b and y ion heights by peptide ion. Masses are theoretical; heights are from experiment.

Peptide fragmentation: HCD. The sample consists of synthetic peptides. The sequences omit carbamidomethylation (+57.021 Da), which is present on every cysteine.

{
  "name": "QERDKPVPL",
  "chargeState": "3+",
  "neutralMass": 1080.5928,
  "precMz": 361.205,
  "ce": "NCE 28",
  "ions": [[132.102, 10, "y1+"], [229.155, 100, "y2+"], [377.696, 19, "b6++"], [427.230, 19, "b7++"], [475.756, 4, "b8++"], [477.274, 4, "y8++"], [529.237, 14, "b4+"], [657.331, 15, "b5+"], [754.384, 2, "b6+"]]
}

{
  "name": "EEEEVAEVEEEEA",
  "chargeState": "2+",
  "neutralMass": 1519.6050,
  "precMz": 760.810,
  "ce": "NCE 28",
  "ions": [[219.098, 24, "y2+"], [259.092, 100, "b2+"], [348.140, 12, "y3+"], [388.135, 50, "b3+"], [477.183, 16, "y4+"], [517.178, 45, "b4+"], [606.225, 23, "y5+"], [616.246, 70, "b5+"], [687.283, 65, "b6+"], [705.294, 14, "y6+"], [816.326, 75, "b7+"], [915.394, 54, "b8+"], [1044.437, 16, "b9+"], [1173.479, 14, "b10+"]]
}

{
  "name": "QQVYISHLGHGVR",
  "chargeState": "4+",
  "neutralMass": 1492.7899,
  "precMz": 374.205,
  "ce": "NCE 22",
  "ions": [[175.119, 3, "y1+"], [234.638, 2, "y4++"], [257.124, 3, "b2+"], [259.149, 8, "y7+++"], [288.160, 19, "y8+++"], [319.690, 11, "y6++"], [325.854, 27, "y9+++"], [331.209, 12, "y3+"], [356.193, 3, "b3+"], [380.209, 60, "y10+++"], [388.220, 27, "y7++"], [413.232, 19, "y11+++"], [431.736, 100, "y8++"], [468.268, 5, "y4+"], [488.278, 49, "y9++"], [519.256, 5, "b4+"], [525.289, 14, "y5+"], [569.809, 31, "y10++"], [619.344, 2, "y11++"], [638.373, 14, "y6+"]]
}

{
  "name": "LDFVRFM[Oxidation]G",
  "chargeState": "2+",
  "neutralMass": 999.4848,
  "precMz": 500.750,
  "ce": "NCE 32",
  "ions": [[223.075, 5, "y2+"], [229.118, 47, "b2+"], [370.143, 6, "y3+"], [376.187, 8, "b3+"], [386.694, 3, "y6++"], [526.244, 36, "y4+"], [625.313, 44, "y5+"], [631.356, 10, "b5+"], [772.381, 100, "y6+"], [778.425, 5, "b6+"], [887.408, 85, "y7+"]]
}

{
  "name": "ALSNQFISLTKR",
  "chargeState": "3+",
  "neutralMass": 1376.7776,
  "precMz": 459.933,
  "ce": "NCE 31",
  "ions": [[175.119, 16, "y1+"], [185.128, 33, "b2+"], [259.176, 2, "y4++"], [272.160, 3, "b3+"], [302.692, 8, "y5++"], [303.214, 5, "y2+"], [359.235, 6, "y6++"], [404.262, 20, "y3+"], [432.769, 7, "y7++"], [496.798, 13, "y8++"], [514.262, 4, "b5+"], [517.346, 16, "y4+"], [553.819, 15, "y9++"], [597.336, 79, "y10++"], [602.340, 6, "b11++"], [604.378, 100, "y5+"], [653.878, 5, "y11++"], [661.330, 2, "b6+"], [717.462, 60, "y6+"], [864.530, 48, "y7+"], [992.589, 11, "y8+"]]
}

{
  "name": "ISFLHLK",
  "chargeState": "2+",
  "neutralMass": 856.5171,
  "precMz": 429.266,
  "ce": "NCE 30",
  "ions": [[147.113, 4, "y1+"], [201.123, 15, "b2+"], [260.197, 6, "y2+"], [329.208, 4, "y5++"], [348.192, 1, "b3+"], [372.724, 6, "y6++"], [397.256, 26, "y3+"], [510.340, 15, "y4+"], [598.335, 21, "b5+"], [657.408, 39, "y5+"], [744.440, 100, "y6+"]]
}

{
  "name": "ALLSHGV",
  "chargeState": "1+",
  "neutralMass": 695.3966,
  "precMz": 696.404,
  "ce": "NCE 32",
  "ions": [[185.128, 14, "b2+"], [298.213, 7, "b3+"], [312.167, 100, "y3+"], [385.245, 6, "b4+"], [399.199, 53, "y4+"], [512.283, 22, "y5+"], [522.303, 24, "b5+"], [579.325, 24, "b6+"], [625.367, 5, "y6+"]]
}

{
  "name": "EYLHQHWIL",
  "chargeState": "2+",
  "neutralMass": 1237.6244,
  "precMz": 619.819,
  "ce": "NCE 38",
  "ions": [[132.102, 12, "y1+"], [245.186, 18, "y2+"], [293.113, 36, "b2+"], [404.690, 8, "b6++"], [406.197, 6, "b3+"], [497.730, 5, "b7++"], [543.256, 52, "b4+"], [568.324, 10, "y4+"], [671.315, 100, "b5+"], [696.383, 3, "y5+"], [808.374, 92, "b6+"], [833.442, 4, "y6+"], [994.453, 8, "b7+"]]
}

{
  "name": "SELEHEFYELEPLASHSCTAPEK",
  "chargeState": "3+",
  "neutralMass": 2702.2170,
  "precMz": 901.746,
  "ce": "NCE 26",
  "ions": [[147.113, 14, "y1+"], [217.082, 10, "b2+"], [373.208, 42, "y3+"], [444.245, 8, "y4+"], [465.211, 9, "y8++"], [544.245, 8, "y10++"], [582.746, 12, "b9++"], [596.267, 11, "b5+"], [639.288, 15, "b10++"], [649.314, 100, "y12++"], [703.809, 9, "b11++"], [725.310, 19, "b6+"], [752.336, 12, "b12++"], [792.356, 19, "y7+"], [872.378, 12, "b7+"], [916.430, 8, "y16++"], [929.415, 19, "y8+"], [989.964, 16, "y17++"], [999.958, 12, "b17++"], [1016.447, 26, "y9+"], [1035.442, 18, "b8+"], [1054.486, 16, "y18++"], [1087.484, 16, "y10+"], [1123.015, 17, "y19++"], [1164.484, 27, "b9+"], [1166.015, 21, "b20++"], [1187.536, 12, "y20++"], [1277.568, 19, "b10+"], [1297.620, 63, "y12+"], [1406.611, 44, "b11+"]]
}

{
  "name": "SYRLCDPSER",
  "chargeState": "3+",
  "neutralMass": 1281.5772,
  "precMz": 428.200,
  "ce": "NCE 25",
  "ions": [[175.119, 7, "y1+"], [204.106, 2, "b3++"], [244.627, 37, "y4++"], [251.103, 5, "b2+"], [260.648, 2, "b4++"], [302.140, 2, "y5++"], [304.162, 5, "y2+"], [340.663, 5, "b5++"], [391.194, 24, "y3+"], [398.176, 13, "b6++"], [407.204, 13, "b3+"], [488.246, 100, "y4+"], [516.748, 30, "y8++"], [520.288, 12, "b4+"], [598.280, 14, "y9++"], [603.273, 11, "y5+"], [680.318, 7, "b5+"], [763.304, 3, "y6+"], [795.345, 26, "b6+"]]
}